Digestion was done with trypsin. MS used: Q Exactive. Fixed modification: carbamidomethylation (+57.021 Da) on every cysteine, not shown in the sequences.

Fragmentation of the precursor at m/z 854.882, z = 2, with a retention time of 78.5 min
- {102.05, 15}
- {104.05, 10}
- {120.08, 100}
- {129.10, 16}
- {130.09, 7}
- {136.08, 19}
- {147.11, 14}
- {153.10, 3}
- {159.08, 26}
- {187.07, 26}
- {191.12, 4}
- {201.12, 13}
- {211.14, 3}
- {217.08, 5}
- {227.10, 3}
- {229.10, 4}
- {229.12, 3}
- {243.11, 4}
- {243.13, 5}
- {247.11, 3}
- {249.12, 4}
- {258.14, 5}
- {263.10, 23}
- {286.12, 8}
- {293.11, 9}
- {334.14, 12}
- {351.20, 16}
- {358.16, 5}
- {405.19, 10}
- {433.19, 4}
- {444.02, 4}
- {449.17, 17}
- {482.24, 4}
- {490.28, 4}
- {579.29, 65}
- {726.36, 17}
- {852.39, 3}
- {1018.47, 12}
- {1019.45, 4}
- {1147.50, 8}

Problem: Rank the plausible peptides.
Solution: DAFDIEYEFPMGFK
Certainty: 99%

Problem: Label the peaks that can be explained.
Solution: 120.08 F immonium | 579.29 y5 | 159.08 a2 | 187.07 b2 | 263.10 FD internal | 136.08 Y immonium | 449.17 b4 | 726.36 y6 | 129.10 y1-H2O | 351.20 y3 | 102.05 E immonium | 147.11 y1 | 201.12 DI-CO internal | 1018.47 y8 | 334.14 b3 | 104.05 M immonium | 293.11 EY internal | 286.12 PMG internal | 1147.50 y9 | 130.09 y1-NH3 | 243.13 IE internal | 358.16 DIE internal | 229.10 PM internal | 433.19 FPMG internal | 482.24 y4 | 229.12 DI internal

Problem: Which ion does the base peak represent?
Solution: At m/z 120.08: F immonium, corresponding to the immonium ion of phenylalanine.